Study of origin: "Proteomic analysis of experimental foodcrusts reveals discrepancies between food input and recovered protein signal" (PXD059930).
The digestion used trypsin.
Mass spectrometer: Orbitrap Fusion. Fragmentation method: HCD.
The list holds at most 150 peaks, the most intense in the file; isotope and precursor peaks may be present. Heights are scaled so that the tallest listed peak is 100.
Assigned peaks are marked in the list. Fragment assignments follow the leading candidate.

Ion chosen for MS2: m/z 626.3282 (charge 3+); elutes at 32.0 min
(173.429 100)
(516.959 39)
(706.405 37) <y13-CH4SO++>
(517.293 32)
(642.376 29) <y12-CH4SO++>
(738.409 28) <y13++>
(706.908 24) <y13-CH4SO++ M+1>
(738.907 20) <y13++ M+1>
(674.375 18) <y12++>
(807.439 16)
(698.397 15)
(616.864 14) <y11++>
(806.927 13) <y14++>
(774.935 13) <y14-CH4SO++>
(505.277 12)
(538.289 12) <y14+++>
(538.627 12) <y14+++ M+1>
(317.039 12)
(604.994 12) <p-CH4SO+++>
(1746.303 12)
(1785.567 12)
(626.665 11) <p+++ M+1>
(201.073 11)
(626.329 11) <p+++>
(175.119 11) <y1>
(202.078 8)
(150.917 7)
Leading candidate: YTHQDIAM(ox)ATITALRR, 90%
Mods: oxidation on M8 | Explained intensity: 49% | Neutral mass: 1875.963 Da | Residues the ladder does not order: Y1-T2, I6-R15